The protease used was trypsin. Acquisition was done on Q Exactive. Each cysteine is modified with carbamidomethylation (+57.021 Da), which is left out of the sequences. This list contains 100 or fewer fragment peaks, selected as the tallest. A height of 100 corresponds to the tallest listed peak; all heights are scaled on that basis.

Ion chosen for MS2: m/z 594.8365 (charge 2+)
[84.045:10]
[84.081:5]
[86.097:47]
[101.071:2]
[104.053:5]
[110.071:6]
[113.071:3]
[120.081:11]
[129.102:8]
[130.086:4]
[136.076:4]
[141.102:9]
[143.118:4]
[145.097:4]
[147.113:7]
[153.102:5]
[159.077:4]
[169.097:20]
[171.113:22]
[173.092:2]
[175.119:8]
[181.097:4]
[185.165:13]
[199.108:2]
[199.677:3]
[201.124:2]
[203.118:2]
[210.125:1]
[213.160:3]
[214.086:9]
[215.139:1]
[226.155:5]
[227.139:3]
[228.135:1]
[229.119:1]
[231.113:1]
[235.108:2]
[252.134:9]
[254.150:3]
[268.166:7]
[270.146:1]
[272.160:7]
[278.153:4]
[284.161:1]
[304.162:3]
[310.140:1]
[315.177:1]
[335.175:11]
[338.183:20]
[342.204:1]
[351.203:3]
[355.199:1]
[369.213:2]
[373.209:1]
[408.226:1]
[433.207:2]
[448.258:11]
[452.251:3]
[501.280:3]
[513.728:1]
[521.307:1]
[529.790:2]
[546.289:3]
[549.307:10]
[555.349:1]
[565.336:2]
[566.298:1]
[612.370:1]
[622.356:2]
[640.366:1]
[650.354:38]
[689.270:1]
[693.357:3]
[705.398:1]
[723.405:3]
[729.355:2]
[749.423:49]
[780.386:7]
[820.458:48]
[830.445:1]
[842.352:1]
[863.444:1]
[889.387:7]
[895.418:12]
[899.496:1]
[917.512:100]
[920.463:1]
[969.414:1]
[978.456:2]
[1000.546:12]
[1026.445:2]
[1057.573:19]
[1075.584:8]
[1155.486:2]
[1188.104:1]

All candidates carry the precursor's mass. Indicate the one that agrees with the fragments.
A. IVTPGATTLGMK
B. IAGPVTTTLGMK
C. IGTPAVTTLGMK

The peptide is IGTPAVTTLGMK (C). Count of matched b and y ions: 9 for A, 8 for B and 14 for C.

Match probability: 99%
Fragment ions: 84.081 is imm. K-NH3, 86.097 is imm. L/I, 104.053 is imm. M, 129.102 is y1-H2O, 130.086 is y1-NH3, 141.102 is internal PA-CO, 143.118 is a2, 147.113 is y1, 153.102 is b2-H2O, 159.077 is internal GT, 169.097 is internal PA, 171.113 is b2, 181.097 is internal TP-H2O, 199.108 is internal TP, 201.124 is internal VT, 215.139 is internal TL, 252.134 is internal TPA-H2O, 254.150 is b3-H2O, 268.166 is internal PAV, 270.146 is internal TPA, 272.160 is b3, 278.153 is y2, 335.175 is y3, 351.203 is b4-H2O, 369.213 is b4, 373.209 is internal AVTT, 448.258 is y4, 521.307 is b6-H2O, 549.307 is y5, 612.370 is a7, 622.356 is b7-H2O, 640.366 is b7, 650.354 is y6, 723.405 is b8-H2O, 749.423 is y7, 820.458 is y8, 899.496 is y9-H2O, 917.512 is y9, 1000.546 is y10-H2O, 1057.573 is y11-H2O, 1075.584 is y11
Further peaks fit a co-eluting peptide: VIMSPTEHCYLDYR [z=3] - 175.119 is y1, 213.160 is b2, 338.183 is y2, 566.298 is y4, 729.355 is y5, 889.387 is y6, 1026.445 is y7, 1155.486 is y8